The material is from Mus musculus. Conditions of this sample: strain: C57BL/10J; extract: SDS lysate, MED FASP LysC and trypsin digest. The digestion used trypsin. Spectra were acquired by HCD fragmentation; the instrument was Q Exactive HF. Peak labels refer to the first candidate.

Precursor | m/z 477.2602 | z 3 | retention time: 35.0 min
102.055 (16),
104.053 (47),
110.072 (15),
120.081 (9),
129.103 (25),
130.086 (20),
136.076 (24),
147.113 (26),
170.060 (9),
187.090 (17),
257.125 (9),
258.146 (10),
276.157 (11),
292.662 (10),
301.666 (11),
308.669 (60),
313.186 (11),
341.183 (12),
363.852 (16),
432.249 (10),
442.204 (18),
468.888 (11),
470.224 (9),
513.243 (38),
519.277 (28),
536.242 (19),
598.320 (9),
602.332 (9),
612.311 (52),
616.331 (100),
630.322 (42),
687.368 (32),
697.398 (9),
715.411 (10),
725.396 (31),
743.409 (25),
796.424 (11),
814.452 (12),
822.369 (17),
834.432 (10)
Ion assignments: y1 +K (147.11), y2 +E (276.16), y4 +GV (432.25), y5 +S (519.28), y6 +P (616.33), y6 2+ (308.67), y7 +A (687.37), b6 (630.32), b7 +I (743.41), b8 +A (814.45), y1-H2O (129.10), y1-NH3 (130.09), y2-H2O (258.15), y6-H2O (598.32), b4-H2O (442.20), b5-H2O (513.24), b5-H2O 2+ (257.13), b6-H2O (612.31), b7-H2O (725.40), b8-H2O (796.42), a1 (102.06), a6 (602.33), a7 (715.41), internal-PSGV (341.18), internal-PSGVE (470.22)
Putative peptide: ESSRAVIAPSGVEK (near certain, 99%)
Formula: C60H104N18O22 | Monoisotopic mass: 1428.7573 Da | Precursor mass error: +1.1 ppm | Explained intensity: 73% | Bond coverage: 7 of 13 | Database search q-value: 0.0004 | Observed mass: 1428.759 Da | Specificity: one end was not made by the enzyme